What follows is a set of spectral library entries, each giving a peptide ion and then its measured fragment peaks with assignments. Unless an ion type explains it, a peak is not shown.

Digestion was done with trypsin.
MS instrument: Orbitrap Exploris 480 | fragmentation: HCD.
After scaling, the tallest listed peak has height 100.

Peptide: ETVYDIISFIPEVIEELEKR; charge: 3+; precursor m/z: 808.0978
    [1241.673, 100%] [y10]
    [621.341, 34%] [y10^2+]
    [213.087, 24%] [b2-H2O]
    [136.076, 19%] [imm(Y)]
    [312.155, 17%] [b3-H2O]
    [330.180, 14%] [int(ISF-H2O)]
    [120.081, 13%] [imm(F)]
    [378.166, 11%] [int(VYD)]
    [916.510, 11%] [y7]
    [1588.862, 10%] [y13]
    [231.097, 10%] [b2]
    [1354.757, 9%] [y11]
    [235.108, 8%] [int(SF)]
    [227.103, 8%] [int(PE)]
    [348.192, 8%] [int(ISF)]
    [279.097, 7%] [int(YD)]
    [590.245, 7%] [b5-H2O]
    [803.426, 7%] [y6]
    [1015.577, 7%] [y8]
    [203.103, 6%] [a2]
    [326.171, 6%] [int(PEV)]
    [201.123, 6%] [int(TV)]
    [392.181, 6%] [int(YDI)]
    [1501.824, 5%] [y12]
    [1144.622, 5%] [y9]
    [608.263, 5%] [b5]
    [303.213, 5%] [y2]
    [677.884, 5%] [y11^2+]
    [229.118, 5%] [int(DI)]
    [207.113, 4%] [int(SF-CO)]
    [674.381, 4%] [y5]
    [175.119, 4%] [y1]
    [703.331, 4%] [b6-H2O]
    [794.934, 4%] [y13^2+]
    [461.276, 4%] [int(IISF)]
    [851.477, 3%] [y14^2+]
    [475.216, 3%] [b4-H2O]
    [342.202, 3%] [int(DII)]
    [1224.636, 3%] [y10-NH3]
    [479.211, 2%] [int(TVYD)]
    [199.180, 2%] [int(II-CO)]
    [173.129, 2%] [int(TV-CO)]
    [199.107, 2%] [int(PE-CO)]
    [545.340, 2%] [y4]
    [227.175, 2%] [int(II)]
Match probability: 0.99